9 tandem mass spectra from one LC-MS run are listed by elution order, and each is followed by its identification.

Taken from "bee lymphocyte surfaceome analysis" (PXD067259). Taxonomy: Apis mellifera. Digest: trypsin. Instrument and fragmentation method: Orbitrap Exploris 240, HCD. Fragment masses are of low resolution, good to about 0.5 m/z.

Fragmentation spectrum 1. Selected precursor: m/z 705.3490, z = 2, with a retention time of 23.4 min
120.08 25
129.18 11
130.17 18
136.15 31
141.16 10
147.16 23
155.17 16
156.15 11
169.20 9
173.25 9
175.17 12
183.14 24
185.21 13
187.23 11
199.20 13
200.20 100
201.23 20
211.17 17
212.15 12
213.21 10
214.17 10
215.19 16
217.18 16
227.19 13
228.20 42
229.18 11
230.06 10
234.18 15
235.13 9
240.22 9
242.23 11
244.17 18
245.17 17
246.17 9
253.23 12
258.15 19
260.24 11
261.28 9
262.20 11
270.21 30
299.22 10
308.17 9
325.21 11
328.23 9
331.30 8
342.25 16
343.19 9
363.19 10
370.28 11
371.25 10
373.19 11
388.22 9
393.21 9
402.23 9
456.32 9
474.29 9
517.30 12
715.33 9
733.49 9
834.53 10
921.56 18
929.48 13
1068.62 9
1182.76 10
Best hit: NINFSTTDEQLK, confident, 99%
Molecular formula: C60H96N16O23
Calculated mass: 1408.6834 Da
Error: +0.0 ppm
Share of listed intensity explained: 40%
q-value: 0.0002
Organism: Apis mellifera
Assignments: 200.20 a2, 228.20 b2, 120.08 immonium F, 147.16 y1, 130.17 y1-NH3, 921.56 y8, 211.17 b2-NH3, 342.25 b3, 517.30 y4, 260.24 y2, 325.21 b3-NH3, 242.23 y2-H2O, 129.18 y1-H2O, 370.28 y3-H2O, 1182.76 y10, 834.53 y7, 733.49 y6, 1068.62 y9, 388.22 y3

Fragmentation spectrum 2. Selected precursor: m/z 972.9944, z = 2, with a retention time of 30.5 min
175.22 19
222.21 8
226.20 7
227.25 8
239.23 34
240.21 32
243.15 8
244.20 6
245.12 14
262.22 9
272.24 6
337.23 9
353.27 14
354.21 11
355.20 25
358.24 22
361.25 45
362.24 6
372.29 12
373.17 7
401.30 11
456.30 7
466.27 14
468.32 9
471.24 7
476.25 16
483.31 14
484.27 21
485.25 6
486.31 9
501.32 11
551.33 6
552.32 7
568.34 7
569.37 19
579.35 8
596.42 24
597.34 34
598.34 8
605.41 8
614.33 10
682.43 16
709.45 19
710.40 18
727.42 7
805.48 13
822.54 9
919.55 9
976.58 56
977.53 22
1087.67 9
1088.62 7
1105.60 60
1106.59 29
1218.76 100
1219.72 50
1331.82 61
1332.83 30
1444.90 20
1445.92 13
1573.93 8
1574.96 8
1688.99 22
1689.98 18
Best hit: QKDELIIEGNSLEDVSR, confident, 99%
Molecular formula: C81H137N23O32
Calculated mass: 1943.9800 Da
Error: -3.0 ppm
Share of listed intensity explained: 76%
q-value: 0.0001
Organism: Apis mellifera
Assignments: 1218.76 y11, 1331.82 y12, 1105.60 y10, 976.58 y9, 1219.72 y11 M+1, 361.25 y3, 239.23 b2-H2O, 597.34 b5-NH3, 1332.83 y12 M+1, 1106.59 y10 M+1, 355.20 b3-NH3, 596.42 b5-H2O, 977.53 y9 M+1, 1688.99 y15, 484.27 b4-NH3, 1444.90 y13, 709.45 b6-H2O, 175.22 y1, 1689.98 y15 M+1, 476.25 y4, 245.12 y2-NH3, 483.31 b4-H2O, 805.48 y7, 1445.92 y13 M+1, 372.29 b3, 501.32 b4, 614.33 b5, 262.22 y2, 822.54 b7-H2O, 1087.67 y10-H2O, 919.55 y8, 598.34 b5-NH3 M+1, 1573.93 y14, 1574.96 y14 M+1, 605.41 y5, 727.42 b6, 362.24 y3 M+1, 485.25 b4-NH3 M+1

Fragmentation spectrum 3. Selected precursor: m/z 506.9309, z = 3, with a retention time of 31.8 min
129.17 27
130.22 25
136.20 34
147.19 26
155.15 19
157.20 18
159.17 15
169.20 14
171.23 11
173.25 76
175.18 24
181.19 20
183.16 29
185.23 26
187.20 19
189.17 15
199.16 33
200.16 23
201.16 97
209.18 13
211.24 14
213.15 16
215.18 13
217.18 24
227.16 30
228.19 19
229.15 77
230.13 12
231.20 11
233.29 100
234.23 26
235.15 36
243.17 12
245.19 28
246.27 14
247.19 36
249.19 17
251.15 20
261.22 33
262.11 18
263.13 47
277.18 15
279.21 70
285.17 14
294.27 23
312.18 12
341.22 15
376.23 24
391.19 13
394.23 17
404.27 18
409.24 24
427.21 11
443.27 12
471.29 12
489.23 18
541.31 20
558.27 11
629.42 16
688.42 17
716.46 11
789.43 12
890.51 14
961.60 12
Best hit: EDLSLATTFHAVSK, confident, 99%
Molecular formula: C67H107N17O23
Calculated mass: 1517.7726 Da
Error: -1.1 ppm
Share of listed intensity explained: 17%
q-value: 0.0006
Organism: Apis mellifera
Assignments: 227.16 b2-H2O, 245.19 b2, 129.17 y1-H2O, 147.19 y1, 217.18 a2 or y2-NH3, 541.31 y5, 404.27 y4, 688.42 y6, 629.42 b6, 890.51 y8, 789.43 y7, 961.60 y9, 427.21 b4-H2O, 558.27 b5 or b10^2+

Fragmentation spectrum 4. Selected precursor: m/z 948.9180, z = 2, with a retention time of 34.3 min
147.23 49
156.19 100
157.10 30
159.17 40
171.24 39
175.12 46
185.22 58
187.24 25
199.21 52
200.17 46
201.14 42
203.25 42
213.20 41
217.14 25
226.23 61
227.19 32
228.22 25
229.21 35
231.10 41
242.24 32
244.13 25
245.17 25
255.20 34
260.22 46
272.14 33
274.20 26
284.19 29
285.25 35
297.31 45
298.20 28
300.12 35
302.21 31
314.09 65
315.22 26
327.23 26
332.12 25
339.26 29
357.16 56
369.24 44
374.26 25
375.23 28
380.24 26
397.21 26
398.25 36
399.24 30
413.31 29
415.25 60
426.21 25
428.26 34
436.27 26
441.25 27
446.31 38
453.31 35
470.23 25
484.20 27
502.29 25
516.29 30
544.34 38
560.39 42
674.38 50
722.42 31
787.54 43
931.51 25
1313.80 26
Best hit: DSETSADM[+15.9949]EQLNNWLK, confident, 99%
Molecular formula: C78H121N21O32S
Calculated mass: 1895.8207 Da
Error: +0.4 ppm
Share of listed intensity explained: 27%
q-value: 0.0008
Organism: Apis mellifera
Assignments: 314.09 b3-H2O, 415.25 b4-H2O, 674.38 y5, 147.23 y1, 175.12 a2, 260.22 y2, 787.54 y6, 203.25 b2, 560.39 y4, 159.17 immonium W, 446.31 y3, 428.26 y3-H2O, 242.24 y2-H2O, 332.12 b3, 502.29 b5-H2O

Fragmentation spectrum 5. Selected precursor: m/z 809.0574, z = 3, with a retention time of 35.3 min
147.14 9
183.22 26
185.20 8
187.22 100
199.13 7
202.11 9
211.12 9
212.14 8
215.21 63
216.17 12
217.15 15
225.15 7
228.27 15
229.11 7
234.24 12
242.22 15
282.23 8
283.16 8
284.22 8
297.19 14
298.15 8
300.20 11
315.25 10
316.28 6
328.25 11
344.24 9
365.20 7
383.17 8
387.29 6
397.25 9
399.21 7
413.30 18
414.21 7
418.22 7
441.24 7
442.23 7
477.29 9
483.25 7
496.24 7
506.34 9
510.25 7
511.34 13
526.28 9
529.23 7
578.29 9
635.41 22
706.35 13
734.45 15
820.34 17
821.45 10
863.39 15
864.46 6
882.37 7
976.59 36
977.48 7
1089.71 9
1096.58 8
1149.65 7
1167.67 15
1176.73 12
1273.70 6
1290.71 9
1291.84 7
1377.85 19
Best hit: TIESISETLTSNDTLNAGTNESK, fairly confident, 90%
Molecular formula: C98H165N27O44
Calculated mass: 2424.1504 Da
Error: -0.0 ppm
Share of listed intensity explained: 41%
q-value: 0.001
Organism: Apis mellifera
Assignments: 187.22 a2, 215.21 b2, 635.41 y6, 413.30 b4-H2O, 820.34 y8, 217.15 y2-NH3, 706.35 y7, 234.24 y2, 821.45 y8 M+1, 477.29 y4, 147.14 y1, 344.24 b3, 526.28 b5-H2O, 578.29 y5, 1096.58 b21^2+, 1149.65 y11, 414.21 b4-H2O M+1

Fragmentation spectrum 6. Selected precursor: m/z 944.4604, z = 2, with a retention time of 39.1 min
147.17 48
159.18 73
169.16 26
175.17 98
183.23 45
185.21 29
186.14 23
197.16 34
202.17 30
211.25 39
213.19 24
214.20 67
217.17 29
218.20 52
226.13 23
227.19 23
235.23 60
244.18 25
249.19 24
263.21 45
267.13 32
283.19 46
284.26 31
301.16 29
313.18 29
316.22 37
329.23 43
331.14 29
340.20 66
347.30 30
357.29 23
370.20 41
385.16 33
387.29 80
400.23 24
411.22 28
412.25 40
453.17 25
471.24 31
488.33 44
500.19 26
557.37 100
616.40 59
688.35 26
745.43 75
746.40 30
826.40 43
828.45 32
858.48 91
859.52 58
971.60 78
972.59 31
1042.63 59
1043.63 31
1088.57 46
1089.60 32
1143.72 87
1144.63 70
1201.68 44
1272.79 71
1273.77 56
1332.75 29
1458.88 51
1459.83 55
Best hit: VNSEWETAILEQTPDR, confident, 99%
Molecular formula: C81H126N22O30
Calculated mass: 1886.9010 Da
Error: +2.8 ppm
Share of listed intensity explained: 50%
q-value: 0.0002
Organism: Apis mellifera
Assignments: 175.17 y1, 858.48 y7, 1143.72 y10, 387.29 y3, 971.60 y8, 745.43 y6 or b6, 159.18 immonium W, 1272.79 y11, 1144.63 y10 M+1, 214.20 b2, 616.40 y5 or b5, 1042.63 y9, 859.52 y7 M+1, 1273.77 y11 M+1, 1459.83 y12 M+1, 1458.88 y12, 283.19 b3-H2O, 488.33 y4, 412.25 b4-H2O, 197.16 b2-NH3, 828.45 b7-H2O, 972.59 y8 M+1, 1043.63 y9 M+1, 301.16 b3

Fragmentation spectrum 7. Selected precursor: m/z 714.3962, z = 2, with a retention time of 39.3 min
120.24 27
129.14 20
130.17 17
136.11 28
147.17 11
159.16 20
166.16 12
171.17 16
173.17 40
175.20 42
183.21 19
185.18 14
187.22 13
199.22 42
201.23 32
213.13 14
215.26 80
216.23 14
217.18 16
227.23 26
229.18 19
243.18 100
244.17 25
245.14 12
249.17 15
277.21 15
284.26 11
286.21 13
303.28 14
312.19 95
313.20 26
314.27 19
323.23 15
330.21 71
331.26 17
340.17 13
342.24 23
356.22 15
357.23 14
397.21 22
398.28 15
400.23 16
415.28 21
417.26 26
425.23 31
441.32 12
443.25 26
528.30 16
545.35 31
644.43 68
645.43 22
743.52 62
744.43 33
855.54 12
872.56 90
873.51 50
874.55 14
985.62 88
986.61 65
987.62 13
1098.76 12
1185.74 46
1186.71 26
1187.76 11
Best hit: IESILEVVQNQR, confident, 99%
Molecular formula: C61H106N18O21
Calculated mass: 1426.7780 Da
Error: -0.1 ppm
Share of listed intensity explained: 62%
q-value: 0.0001
Organism: Apis mellifera
Assignments: 243.18 b2, 312.19 b3-H2O, 872.56 y7, 985.62 y8, 215.26 a2, 330.21 b3, 644.43 y5, 986.61 y8 M+1, 743.52 y6, 873.51 y7 M+1, 1185.74 y10, 175.20 y1, 744.43 y6 M+1, 425.23 b4-H2O, 545.35 y4, 417.26 y3, 1186.71 y10 M+1, 443.25 b4, 645.43 y5 M+1, 415.28 a4, 528.30 y4-NH3, 400.23 y3-NH3, 303.28 y2, 286.21 y2-NH3, 1098.76 y9, 855.54 y7-NH3 or a8

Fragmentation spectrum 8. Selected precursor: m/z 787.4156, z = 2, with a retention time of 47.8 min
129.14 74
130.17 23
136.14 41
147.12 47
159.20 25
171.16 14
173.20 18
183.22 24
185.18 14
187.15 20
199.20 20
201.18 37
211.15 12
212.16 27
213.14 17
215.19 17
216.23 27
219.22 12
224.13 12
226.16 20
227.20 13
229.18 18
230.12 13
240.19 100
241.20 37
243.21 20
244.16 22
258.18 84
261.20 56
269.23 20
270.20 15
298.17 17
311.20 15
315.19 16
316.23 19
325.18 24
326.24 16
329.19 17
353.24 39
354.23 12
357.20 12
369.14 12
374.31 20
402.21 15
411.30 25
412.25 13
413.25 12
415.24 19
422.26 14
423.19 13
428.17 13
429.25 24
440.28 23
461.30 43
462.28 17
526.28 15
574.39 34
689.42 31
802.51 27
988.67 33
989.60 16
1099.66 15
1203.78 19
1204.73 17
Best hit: EQLSQWLDLSLNK, confident, 99%
Molecular formula: C70H112N18O23
Calculated mass: 1572.8148 Da
Error: +1.2 ppm
Share of listed intensity explained: 49%
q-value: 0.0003
Organism: Apis mellifera
Assignments: 240.19 b2-H2O, 258.18 b2, 129.14 y1-H2O, 261.20 y2, 147.12 y1, 461.30 y4, 353.24 b3-H2O, 574.39 y5, 988.67 y8, 689.42 y6, 802.51 y7, 159.20 immonium W, 440.28 b4-H2O, 244.16 y2-NH3, 374.31 y3, 243.21 y2-H2O, 1203.78 y10, 462.28 y4 M+1, 1204.73 y10 M+1, 989.60 y8 M+1, 1099.66 y9-NH3

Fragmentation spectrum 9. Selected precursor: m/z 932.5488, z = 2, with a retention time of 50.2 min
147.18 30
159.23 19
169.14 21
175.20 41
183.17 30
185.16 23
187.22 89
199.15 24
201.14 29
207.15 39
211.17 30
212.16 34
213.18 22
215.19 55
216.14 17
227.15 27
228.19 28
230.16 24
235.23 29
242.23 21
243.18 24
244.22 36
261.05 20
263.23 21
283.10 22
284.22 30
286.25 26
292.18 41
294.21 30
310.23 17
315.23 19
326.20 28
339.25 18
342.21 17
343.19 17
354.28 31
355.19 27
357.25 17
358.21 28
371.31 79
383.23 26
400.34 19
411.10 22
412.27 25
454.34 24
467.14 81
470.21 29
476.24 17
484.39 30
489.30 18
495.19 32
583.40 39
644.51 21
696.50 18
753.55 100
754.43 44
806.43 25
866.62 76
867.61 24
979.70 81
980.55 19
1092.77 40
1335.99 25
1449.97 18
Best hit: TIAENDQLLIGLVIPVR, confident, 99%
Molecular formula: C84H146N22O25
Calculated mass: 1863.0829 Da
Error: +0.1 ppm
Share of listed intensity explained: 40%
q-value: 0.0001
Organism: Apis mellifera
Assignments: 753.55 y7, 187.22 a2, 979.70 y9, 371.31 y3, 866.62 y8, 215.19 b2, 754.43 y7 M+1, 175.20 y1, 1092.77 y10, 583.40 y5, 354.28 y3-NH3, 484.39 y4, 286.25 b3, 1335.99 y12, 867.61 y8 M+1, 1449.97 y13, 696.50 y6